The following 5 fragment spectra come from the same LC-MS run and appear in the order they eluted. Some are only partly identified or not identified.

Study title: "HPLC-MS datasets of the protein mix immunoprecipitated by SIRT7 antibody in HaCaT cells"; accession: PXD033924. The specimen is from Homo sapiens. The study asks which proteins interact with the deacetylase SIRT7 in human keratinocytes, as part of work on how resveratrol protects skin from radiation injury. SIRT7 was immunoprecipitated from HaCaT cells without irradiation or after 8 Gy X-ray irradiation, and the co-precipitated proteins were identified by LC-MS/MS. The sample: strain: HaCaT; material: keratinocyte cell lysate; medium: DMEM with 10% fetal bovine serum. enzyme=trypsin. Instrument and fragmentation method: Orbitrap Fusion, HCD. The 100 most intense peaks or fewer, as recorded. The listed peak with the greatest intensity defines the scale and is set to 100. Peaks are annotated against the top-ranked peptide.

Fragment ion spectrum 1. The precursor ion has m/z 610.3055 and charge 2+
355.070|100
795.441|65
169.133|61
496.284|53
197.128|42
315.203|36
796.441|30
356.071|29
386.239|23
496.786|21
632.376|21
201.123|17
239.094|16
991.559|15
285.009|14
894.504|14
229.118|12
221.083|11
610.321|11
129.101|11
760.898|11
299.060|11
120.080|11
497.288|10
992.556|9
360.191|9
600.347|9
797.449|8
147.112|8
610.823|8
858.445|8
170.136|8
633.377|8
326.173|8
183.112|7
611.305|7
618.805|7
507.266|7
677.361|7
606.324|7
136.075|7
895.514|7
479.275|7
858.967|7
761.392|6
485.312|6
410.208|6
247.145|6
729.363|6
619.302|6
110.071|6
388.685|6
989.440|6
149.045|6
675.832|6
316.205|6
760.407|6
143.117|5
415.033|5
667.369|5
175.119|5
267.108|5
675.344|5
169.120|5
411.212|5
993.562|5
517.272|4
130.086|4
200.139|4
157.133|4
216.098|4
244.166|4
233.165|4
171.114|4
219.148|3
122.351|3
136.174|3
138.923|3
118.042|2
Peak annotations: none
Peptide: unknown
Several fragments fit a peptide of similar m/z: LDPVYFVAPAK [z=2] - y1+ 147.112, b2+ 229.118, y3+ 315.203, b3+ 326.173, y4+ 386.239, y6+ 632.376, y7+ 795.441, y8+ 894.504, y9+ 991.559

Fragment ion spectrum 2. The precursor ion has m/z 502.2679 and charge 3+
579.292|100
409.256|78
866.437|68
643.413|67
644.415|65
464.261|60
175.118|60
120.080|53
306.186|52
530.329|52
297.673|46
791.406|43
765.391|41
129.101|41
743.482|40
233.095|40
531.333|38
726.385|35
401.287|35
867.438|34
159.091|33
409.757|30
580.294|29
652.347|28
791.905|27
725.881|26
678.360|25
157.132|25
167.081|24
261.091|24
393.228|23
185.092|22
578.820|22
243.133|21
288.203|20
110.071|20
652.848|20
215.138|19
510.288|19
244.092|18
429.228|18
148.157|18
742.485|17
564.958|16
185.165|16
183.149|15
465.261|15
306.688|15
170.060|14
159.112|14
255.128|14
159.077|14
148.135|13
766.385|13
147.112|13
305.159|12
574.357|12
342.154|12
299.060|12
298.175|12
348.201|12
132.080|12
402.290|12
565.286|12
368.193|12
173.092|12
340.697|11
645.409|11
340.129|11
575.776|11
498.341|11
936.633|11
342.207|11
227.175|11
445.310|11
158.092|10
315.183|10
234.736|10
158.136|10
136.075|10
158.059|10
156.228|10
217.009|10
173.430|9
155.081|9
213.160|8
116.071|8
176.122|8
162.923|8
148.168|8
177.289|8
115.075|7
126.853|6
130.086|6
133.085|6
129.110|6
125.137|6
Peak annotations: none
Peptide: none found

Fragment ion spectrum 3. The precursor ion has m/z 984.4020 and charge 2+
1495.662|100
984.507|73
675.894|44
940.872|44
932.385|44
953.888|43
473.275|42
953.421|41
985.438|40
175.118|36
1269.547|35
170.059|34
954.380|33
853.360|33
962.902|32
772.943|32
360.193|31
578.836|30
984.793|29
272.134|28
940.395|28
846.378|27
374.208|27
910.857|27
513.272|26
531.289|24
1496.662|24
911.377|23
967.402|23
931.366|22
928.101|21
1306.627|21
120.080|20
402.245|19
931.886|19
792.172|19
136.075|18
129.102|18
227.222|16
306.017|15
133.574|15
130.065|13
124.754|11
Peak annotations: none
Peptide: none found

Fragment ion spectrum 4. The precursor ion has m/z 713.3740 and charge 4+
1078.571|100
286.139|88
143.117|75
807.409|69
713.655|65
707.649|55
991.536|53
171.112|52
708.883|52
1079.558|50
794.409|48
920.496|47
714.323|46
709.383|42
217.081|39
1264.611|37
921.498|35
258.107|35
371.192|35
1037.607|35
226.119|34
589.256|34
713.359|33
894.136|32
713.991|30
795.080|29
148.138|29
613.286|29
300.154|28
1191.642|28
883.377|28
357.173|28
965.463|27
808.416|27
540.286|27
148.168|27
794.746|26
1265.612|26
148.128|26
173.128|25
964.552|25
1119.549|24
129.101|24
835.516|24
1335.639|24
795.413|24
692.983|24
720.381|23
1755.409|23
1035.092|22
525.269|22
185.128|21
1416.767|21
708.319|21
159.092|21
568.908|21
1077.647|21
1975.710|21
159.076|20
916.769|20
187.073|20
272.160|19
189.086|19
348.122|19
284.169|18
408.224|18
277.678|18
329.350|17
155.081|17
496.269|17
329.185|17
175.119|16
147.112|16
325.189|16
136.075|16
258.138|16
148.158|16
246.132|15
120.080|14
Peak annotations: none
Peptide: unknown

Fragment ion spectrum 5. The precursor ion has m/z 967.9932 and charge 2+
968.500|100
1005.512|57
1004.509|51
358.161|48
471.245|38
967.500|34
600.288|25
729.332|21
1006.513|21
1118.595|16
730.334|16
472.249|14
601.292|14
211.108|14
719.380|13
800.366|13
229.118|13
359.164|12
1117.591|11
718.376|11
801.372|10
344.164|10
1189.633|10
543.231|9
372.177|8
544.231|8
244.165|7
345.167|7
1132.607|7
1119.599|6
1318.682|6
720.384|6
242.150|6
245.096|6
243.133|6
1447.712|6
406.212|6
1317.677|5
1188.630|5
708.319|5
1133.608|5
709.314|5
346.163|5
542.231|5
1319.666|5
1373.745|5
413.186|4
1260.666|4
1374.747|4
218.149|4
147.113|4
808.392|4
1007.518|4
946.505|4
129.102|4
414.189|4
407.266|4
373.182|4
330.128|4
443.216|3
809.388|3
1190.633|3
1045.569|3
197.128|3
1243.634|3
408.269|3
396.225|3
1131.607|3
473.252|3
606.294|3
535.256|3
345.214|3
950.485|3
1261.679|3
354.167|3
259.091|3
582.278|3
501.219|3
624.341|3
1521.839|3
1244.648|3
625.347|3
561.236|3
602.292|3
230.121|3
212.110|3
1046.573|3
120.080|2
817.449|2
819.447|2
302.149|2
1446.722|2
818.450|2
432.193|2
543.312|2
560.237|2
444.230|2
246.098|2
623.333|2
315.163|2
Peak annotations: none
Peptide: unidentified